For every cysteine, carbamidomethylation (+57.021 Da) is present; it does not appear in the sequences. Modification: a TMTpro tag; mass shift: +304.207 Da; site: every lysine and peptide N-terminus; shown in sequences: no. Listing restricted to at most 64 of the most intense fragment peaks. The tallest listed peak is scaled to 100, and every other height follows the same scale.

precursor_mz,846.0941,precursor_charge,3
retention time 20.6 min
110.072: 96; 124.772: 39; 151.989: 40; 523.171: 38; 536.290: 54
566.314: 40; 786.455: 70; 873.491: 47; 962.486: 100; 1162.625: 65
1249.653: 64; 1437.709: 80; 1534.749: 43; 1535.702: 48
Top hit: SSSPGAGGGHSTSTSTSPATTLQR
Match probability: 90%
Mods: only the fixed ones | Formula: C96[13C]7H171N31[15N]2O41 | Calculated monoisotopic mass: 2535.2486 Da | Explained intensity: 68% | Bonds covered: 7 of 23 | Order not shown by the fragments: S1-S3, P4-G9, S11-T12, T14-T16, P18-R24
Interpreted peaks: 110.07 -> imm(H) | 566.31 -> b3 | 786.46 -> y7 | 873.49 -> y8 | 962.49 -> b9 | 1162.63 -> y11 | 1249.65 -> y12 | 1437.71 -> y14

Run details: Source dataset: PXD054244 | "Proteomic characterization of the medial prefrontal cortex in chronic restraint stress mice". In terms of species, the sample is from Mus musculus. Conditions of this sample: material: medial prefrontal cortex. Cleaved with trypsin. Instrument for these spectra: Orbitrap Fusion Lumos.